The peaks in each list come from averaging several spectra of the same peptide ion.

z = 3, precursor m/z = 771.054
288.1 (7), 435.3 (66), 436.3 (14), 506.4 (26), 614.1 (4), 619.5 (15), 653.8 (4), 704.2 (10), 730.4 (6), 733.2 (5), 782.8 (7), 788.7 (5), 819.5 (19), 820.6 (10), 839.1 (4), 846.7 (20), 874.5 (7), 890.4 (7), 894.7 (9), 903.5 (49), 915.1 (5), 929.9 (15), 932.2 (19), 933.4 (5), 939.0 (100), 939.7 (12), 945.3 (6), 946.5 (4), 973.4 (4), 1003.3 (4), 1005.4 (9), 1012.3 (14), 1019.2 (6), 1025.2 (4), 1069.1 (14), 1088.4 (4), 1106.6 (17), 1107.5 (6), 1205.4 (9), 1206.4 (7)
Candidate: INTEM[Oxidation]VDISSVTDAAEIAFLR
Certainty: 0.99
Other possibilities: nothing close
PTMs: oxidation on M5
Molecular formula: C99H163N25O36S
Calculated monoisotopic mass: 2310.1413 Da
Cleavages seen: 10 of 20
From protein: Glutamate synthase [NADH] (glt1, Q9C102)
Protein positions: 1497-1517
Peak identities:
288.1 7 y2
435.3 66 y3
436.3 14 y3 isotope
506.4 26 y4
614.1 4 ?
619.5 15 y5
653.8 4 b12++
704.2 10 b6
730.4 6 y6-H2O
733.2 5 ?
782.8 7 ?
788.7 5 ?
819.5 19 y7
820.6 10 y7 isotope
839.1 4 ?
846.7 20 b16++
874.5 7 ?
890.4 7 y8
894.7 9 b17-H2O++
903.5 49 b17++
915.1 5 ?
929.9 15 b18-H2O++
932.2 19 b8
933.4 5 ?
939.0 100 b18++
939.7 12 ?
945.3 6 ?
946.5 4 ?
973.4 4 ?
1003.3 4 ?
1005.4 9 y9
1012.3 14 b19++
1019.2 6 ?
1025.2 4 ?
1069.1 14 b20++
1088.4 4 ?
1106.6 17 y10 or b10
1107.5 6 ?
1205.4 9 b11 or y11
1206.4 7 ?

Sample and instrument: Source species: Schizosaccharomyces pombe. The method of fragmentation was CID. MS2 resolution: low (0.5 m/z tolerance).